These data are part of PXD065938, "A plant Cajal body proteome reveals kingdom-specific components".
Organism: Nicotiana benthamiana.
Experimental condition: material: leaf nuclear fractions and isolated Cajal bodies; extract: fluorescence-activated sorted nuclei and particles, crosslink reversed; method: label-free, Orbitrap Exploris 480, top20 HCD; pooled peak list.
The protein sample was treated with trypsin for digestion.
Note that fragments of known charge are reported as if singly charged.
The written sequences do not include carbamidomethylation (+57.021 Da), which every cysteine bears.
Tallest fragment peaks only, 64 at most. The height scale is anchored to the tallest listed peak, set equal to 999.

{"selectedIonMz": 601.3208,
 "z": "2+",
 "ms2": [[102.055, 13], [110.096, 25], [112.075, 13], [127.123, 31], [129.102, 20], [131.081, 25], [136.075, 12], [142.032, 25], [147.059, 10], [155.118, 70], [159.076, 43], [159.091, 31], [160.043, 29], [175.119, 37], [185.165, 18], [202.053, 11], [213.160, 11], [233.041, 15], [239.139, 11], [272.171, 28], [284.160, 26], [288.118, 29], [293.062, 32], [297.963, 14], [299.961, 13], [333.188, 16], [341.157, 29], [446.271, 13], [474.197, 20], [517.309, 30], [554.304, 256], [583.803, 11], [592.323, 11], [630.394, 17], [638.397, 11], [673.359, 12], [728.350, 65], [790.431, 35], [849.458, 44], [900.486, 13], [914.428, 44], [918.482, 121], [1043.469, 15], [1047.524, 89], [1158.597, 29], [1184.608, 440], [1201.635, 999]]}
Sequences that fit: {"(+26.02)-KEQCLALGTR": "80%", "something else": "20%"}
Precursor neutral mass: 1200.627 Da
Matched peaks:
ion	m/z
immonium E	102.055
a1	127.123
b1	155.118
y1	175.119
b2	284.160
y3	333.188
y4	446.271
y5	517.309
y6	630.394
y8	918.482
y9	1047.524
precursor	1201.635